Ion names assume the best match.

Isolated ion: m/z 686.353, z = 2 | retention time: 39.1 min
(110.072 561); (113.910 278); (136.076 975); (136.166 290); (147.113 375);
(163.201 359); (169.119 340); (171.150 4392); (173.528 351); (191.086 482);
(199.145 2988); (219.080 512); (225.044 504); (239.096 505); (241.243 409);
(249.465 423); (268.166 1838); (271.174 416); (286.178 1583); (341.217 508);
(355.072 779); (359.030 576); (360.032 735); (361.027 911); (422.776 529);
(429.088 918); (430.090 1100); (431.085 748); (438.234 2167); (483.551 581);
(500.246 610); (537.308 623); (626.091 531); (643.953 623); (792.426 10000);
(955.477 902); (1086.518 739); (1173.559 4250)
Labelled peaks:
y1	147.11
y3	438.23
y4	537.31
y7	792.43
y8	955.48
y9	1086.52
y10	1173.56
b2	199.15
b3	286.18
b3-H2O	268.17
a2	171.15
internal-SM-CO	191.09
internal-SM	219.08
imm. Y	136.08
Putative peptide: VVSMYPGTVYQK
Reliability: 0.99
Modifications: none
Elemental formula: C63H98N14O18S
Calculated monoisotopic mass: 1370.6904 Da
Bond coverage: 7 of 11
Protein's organism: Homo sapiens

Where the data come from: Sampled organism(s): Homo sapiens. MS2 fragmentation method: HCD.